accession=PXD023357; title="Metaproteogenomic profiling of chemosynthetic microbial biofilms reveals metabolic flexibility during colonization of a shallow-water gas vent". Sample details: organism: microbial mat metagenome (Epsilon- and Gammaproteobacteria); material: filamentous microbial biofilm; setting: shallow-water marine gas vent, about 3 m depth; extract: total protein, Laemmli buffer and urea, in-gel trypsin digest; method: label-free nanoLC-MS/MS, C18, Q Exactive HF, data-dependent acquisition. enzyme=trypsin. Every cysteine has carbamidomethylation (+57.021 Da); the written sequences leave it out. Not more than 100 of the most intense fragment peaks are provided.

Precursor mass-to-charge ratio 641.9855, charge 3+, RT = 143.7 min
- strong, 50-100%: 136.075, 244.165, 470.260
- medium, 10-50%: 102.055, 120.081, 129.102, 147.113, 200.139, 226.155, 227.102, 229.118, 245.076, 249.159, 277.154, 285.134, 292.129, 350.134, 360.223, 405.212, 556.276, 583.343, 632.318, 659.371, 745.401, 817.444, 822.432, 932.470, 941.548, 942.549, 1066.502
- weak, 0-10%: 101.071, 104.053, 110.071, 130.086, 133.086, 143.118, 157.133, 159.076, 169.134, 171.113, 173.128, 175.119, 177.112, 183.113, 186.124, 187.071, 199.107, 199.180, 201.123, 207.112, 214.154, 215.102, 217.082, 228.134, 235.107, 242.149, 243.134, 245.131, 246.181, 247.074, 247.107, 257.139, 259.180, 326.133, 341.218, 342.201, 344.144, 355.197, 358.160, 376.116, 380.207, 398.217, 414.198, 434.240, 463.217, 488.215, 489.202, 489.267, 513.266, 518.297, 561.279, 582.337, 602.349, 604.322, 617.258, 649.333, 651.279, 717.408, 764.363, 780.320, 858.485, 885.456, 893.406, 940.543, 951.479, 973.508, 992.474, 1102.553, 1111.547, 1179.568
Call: IYQLMDEVDAYIPEPK
P(correct): 0.99
Runners-up: -
Intensity explained: 62%
Backbone bonds with an ion: 12 of 15
Marked peaks:
mz,ion
244.17,y2
470.26,y4
136.08,immonium Y
405.21,b3
932.47,y8
583.34,y5
245.08,int DE
249.16,a2
147.11,y1
129.10,y1-H2O
227.10,int PE
226.16,y2-H2O
817.44,y7
102.06,immonium E
277.15,b2
350.13,int DAY
292.13,int YQ
229.12,int EV
199.11,int PE-CO
217.08,int DE-CO
893.41,b7
101.07,immonium Q
518.30,b4
215.10,int VD
235.11,int AY
201.12,int EV-CO
355.20,y3-H2O
130.09,y1-NH3
376.12,int MDE
649.33,b5
207.11,int AY-CO
764.36,b6
344.14,int DEV
247.07,int MD
242.15,int QL
488.22,int QLMD
463.22,int DAYI
187.07,int DA
159.08,int DA-CO
489.20,int LMDE
214.15,int QL-CO
104.05,immonium M
992.47,b8
326.13,int DEV-H2O
245.13,int LM